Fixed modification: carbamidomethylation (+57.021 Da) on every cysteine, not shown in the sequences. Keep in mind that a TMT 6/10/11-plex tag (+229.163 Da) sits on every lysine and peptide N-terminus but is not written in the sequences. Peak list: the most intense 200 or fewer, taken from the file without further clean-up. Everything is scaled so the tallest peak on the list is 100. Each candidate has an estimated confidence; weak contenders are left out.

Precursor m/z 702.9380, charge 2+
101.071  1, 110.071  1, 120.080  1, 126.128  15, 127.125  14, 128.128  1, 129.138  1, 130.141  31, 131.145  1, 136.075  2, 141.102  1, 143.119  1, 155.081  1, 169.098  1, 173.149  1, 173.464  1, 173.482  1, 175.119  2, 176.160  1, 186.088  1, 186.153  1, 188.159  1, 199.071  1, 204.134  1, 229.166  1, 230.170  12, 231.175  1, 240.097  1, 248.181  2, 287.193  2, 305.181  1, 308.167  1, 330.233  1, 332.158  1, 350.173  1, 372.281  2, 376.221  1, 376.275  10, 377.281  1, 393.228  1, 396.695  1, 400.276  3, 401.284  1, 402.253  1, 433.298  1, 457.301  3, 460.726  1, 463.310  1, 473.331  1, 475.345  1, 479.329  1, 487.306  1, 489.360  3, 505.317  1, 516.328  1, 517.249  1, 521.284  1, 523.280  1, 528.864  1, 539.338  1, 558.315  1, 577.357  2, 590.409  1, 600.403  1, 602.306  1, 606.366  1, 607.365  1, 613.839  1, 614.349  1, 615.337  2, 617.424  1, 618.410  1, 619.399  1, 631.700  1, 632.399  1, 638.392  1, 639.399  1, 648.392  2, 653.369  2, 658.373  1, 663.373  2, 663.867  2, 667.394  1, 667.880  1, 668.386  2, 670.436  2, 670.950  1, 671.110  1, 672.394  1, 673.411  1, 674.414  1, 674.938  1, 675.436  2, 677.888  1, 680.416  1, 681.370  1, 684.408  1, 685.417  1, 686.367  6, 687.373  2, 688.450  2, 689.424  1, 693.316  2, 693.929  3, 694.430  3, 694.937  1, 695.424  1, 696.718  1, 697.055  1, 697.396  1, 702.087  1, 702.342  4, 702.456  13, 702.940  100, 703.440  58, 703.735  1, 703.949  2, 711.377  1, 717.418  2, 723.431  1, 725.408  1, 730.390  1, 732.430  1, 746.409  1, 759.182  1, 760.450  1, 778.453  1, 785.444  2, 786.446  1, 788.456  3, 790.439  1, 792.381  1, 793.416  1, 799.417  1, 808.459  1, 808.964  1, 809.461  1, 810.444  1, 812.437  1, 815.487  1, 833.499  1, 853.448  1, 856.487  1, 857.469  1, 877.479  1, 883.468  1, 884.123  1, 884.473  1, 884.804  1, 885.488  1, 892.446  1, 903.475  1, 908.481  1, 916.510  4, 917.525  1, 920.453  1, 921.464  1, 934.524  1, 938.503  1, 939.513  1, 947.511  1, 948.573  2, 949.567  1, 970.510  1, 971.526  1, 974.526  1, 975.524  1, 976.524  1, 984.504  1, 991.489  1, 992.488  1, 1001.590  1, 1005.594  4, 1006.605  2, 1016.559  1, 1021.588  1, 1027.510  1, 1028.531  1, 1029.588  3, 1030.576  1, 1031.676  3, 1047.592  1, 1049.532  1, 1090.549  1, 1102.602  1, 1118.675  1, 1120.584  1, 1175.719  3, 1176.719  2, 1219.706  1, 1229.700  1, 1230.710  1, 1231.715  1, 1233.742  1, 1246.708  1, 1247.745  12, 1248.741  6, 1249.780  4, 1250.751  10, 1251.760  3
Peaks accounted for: imm(Q) (101.071), reporter (126.128), reporter (127.125), reporter (128.128), reporter (129.138), reporter (130.141), reporter (131.145), imm(Y) (136.075), intact tag (230.170), intact tag 13C (231.175), b(1) (287.193), internal-PYA (332.158), a(2) (372.281), y(1) (376.275), y(1) 13C (377.281), b(2) (400.276), b(3) (457.301), y(2) (489.360), y(3)-NH3 (600.403), y(3) (617.424), y(4) (688.450), a(5) (689.424), prec-H2O^2 (693.929), prec-NH3^2 (694.430), prec-NH3^2 13C (694.937), prec^2 (702.940), prec^2 13C (703.440), b(5) (717.418), b(6) (788.456), b(7) (916.510), y(6) (948.573), y(7) (1005.594), y(7) 13C (1006.605), b(8) (1029.588), y(8) (1118.675)
Assignment: GLGPYAQIK [high]
Modifications: only the fixed ones
Error: +5.1 ppm
Matched intensity: 59%
Bond coverage: 7 of 8
Source protein: Uncharacterized protein (CHLRE_03g172950v5, A0A2K3DX78)
Protein positions: 384-392
Measured neutral mass: 1403.861 Da

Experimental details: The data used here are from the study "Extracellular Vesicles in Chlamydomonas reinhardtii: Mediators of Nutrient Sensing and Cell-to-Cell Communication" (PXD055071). Organism of origin: Chlamydomonas reinhardtii. The sample was digested using trypsin. Peptides were fragmented with HCD and the spectra were recorded on Orbitrap Fusion.